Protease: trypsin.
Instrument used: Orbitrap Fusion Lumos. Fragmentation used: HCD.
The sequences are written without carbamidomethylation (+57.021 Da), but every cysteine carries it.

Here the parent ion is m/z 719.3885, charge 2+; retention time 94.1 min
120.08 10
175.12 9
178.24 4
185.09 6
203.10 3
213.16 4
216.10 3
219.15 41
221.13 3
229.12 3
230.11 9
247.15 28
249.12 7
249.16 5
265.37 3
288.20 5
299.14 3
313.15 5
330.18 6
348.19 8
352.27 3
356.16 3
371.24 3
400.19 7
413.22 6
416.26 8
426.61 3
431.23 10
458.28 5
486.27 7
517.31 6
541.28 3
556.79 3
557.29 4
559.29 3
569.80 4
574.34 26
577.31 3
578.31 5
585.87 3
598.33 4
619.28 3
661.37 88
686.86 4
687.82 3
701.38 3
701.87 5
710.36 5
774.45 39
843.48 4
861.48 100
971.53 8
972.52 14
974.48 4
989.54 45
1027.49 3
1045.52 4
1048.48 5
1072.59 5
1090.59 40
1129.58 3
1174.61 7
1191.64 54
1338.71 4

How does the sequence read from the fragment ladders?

The precursor ion (m/z 719.3885, charge 2+) has a neutral mass of 1436.762 Da.

y ions: C-terminus first, starting mass water plus a proton (19.018):
y1 175.12: +156.10 = R
y2 288.20: +113.08 = L/I
y? 416.26: +128.06 = a gap consistent with Q, or A + G
y? 517.31: +101.05 = T
y? 574.34: +57.03 = G
y? 661.37: +87.03 = S
y? 774.45: +113.08 = L/I
y? 861.48: +87.03 = S
y? 989.54: +128.06 = Q
y? 1090.59: +101.05 = T
y? 1191.64: +101.05 = T
y? 1338.71: +147.07 = F
From: last y ion; to: whole peptide (MH+); difference: 99.06 = V

b series, reading in from the N-terminus, initial value a proton (1.007):
b2 247.15: +246.14 = a gap consistent with F + V
b3 348.19: +101.04 = T
b5 577.31: +229.12 = a gap consistent with Q + T

These singly charged ions give only part of the sequence: VFTTQSLSGT[gap 128.06]LR. Any L could be I.

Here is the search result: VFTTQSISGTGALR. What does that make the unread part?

- GA: calculated 128.059, observed 128.06
Calculated mass 1436.762 Da; observed 1436.762 Da.

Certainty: 99%
Explained peaks:
120.08  imm. F
175.12  y1
185.09  int TT-H2O
203.10  int TT
216.10  int QS
219.15  a2
221.13  int FT-CO
230.11  int TQ
247.15  b2
249.12  int FT
288.20  y2
330.18  b3-H2O
348.19  b3
416.26  y4
431.23  b4-H2O
486.27  y10-H2O(2+)
517.31  y5
559.29  b5-H2O
574.34  y6
577.31  b5
661.37  y7
774.45  y8
843.48  y9-H2O
861.48  y9
971.53  y10-H2O
972.52  y10-NH3
989.54  y10
1090.59  y11
1174.61  y12-NH3
1191.64  y12
1338.71  y13